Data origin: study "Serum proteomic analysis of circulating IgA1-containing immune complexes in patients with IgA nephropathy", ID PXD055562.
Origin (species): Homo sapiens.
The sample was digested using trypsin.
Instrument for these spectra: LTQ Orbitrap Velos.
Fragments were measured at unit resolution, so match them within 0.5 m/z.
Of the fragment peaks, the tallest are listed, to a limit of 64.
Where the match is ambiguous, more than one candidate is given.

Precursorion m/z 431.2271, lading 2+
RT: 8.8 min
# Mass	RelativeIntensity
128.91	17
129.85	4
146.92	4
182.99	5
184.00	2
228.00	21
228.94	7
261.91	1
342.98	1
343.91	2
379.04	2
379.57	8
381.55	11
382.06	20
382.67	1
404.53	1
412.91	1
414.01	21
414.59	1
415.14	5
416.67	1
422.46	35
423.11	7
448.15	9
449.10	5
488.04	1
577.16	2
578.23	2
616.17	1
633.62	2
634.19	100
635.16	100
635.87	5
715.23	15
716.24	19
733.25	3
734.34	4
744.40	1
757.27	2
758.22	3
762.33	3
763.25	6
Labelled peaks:
422.46	prec-18^2
228.00	y2-18
716.24	y6-17
128.91	y1-18
715.23	b6
146.92	y1
733.25	y6
Top hit: QDFPQVK - speculative; alternatively QVEMLNK - speculative
Another sequence also explains some of the peaks.
Measured neutral mass: 860.440 Da